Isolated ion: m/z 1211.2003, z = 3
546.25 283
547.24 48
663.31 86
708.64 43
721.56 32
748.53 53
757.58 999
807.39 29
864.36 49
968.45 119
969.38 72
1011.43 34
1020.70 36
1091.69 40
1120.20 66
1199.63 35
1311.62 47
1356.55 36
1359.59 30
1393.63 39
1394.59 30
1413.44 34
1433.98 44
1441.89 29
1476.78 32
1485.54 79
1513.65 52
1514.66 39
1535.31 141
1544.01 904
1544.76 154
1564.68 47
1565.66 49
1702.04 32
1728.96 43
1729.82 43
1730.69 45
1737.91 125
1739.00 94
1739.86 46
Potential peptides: {"[TMT6plex]-GGSDGYGSGR[Methyl]GFGDGYNGYGGGPGGGNFGGSPGYGGGR": 0.35}
Measured neutral mass: 3630.579 Da
Peak identities: y7 (663.31) | y9 (807.39) | y11 (1011.43) | y16 (1393.63) | y19 (1564.68) | y34^2 (1544.01) | b4 (546.25) | b14 (1513.65) | b14^2 (757.58) | b21^2 (1091.69) | b22^2 (1120.20) | b30^2 (1441.89) | y34-NH3^2 (1535.31) | b4 13C (547.24) | y16 13C (1394.59) | b14 13C (1514.66) | y19 13C (1565.66)

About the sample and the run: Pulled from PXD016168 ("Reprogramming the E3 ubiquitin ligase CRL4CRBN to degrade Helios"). Species: Homo sapiens. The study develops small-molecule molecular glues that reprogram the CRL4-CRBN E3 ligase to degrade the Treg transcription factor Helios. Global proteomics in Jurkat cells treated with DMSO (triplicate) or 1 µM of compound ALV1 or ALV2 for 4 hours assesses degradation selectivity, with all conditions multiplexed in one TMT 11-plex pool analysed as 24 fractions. The sample: run type: fraction series; strain: Jurkat; material: cells; health: T-cell acute lymphoblastic leukemia cell line; time: 4 hours; tmt channels: vehicle (DMSO) x3, ALV1 1 µM, ALV2 1 µM; fraction: 4. Proteolytic enzyme: trypsin. Setup: Orbitrap Fusion Lumos, CID. Expect fragment mass errors of up to 0.5 m/z.